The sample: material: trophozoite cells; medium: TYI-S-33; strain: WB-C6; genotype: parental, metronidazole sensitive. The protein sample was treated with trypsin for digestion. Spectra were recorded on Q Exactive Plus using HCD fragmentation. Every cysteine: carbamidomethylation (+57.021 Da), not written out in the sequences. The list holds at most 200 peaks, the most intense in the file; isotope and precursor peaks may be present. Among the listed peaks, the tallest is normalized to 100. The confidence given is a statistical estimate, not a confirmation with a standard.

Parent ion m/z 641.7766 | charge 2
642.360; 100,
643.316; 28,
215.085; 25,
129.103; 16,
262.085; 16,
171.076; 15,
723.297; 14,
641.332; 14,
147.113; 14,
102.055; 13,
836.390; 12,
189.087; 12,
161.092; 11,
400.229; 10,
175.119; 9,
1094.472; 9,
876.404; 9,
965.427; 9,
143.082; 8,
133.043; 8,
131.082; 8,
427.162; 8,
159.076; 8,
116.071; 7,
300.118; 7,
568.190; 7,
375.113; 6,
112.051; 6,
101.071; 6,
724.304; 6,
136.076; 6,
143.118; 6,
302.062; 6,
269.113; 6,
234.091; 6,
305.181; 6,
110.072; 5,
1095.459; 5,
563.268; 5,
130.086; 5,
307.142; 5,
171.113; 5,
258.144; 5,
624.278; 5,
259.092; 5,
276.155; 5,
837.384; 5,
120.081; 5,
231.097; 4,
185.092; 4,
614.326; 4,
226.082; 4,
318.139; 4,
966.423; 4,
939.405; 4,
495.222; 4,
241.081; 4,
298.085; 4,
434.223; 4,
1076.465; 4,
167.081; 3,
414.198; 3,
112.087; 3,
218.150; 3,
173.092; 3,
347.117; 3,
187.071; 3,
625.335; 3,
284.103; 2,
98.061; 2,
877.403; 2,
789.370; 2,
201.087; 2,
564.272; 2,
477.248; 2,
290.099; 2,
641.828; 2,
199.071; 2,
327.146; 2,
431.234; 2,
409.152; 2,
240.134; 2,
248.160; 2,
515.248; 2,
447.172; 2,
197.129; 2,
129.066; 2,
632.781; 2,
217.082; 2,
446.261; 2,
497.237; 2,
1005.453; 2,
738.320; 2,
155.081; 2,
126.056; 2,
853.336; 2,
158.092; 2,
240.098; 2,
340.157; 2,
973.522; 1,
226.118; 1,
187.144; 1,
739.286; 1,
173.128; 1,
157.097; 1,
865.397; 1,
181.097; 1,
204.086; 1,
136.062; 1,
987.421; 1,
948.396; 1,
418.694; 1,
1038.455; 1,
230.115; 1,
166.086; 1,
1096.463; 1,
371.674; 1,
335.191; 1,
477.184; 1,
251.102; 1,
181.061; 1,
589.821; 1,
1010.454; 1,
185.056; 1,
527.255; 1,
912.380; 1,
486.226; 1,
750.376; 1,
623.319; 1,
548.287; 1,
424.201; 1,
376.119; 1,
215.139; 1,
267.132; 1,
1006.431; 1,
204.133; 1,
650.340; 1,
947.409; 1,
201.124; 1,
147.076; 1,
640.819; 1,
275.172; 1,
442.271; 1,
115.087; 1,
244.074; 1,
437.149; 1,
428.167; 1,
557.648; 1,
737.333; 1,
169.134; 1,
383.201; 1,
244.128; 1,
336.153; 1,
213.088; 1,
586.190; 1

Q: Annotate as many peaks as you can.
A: y1 = 147.113, y2 = 218.150, y3 = 305.181, y4 = 434.223, y5 = 563.268, y6 = 723.297, y7 = 836.390, y7++ = 418.694, y8 = 965.427, y9 = 1094.472, b2 = 189.087, b4 = 447.172, y1-H2O = 129.103, y1-NH3 = 130.086, y2-NH3 = 201.124, y8-H2O = 947.409, y8-NH3 = 948.396, y9-H2O = 1076.465, b2-H2O = 171.076, b3-H2O = 300.118, a2 = 161.092, imm(E) = 102.055, imm(C(cam)) = 133.043, y5 M+1 = 564.272, y6 M+1 = 724.304, y8 M+1 = 966.423

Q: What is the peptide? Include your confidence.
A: STEELCEESAK (99%)

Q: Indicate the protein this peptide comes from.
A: Kinase, SCY1 (GL50803_008805, A8BGL6, Giardia intestinalis), residues 289 to 299.

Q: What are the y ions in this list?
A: y1, y2, y3, y4, y5, y6, y7, y8 and y9.

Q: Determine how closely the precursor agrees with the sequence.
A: -0.6 ppm, based on a calculated m/z of 641.7770.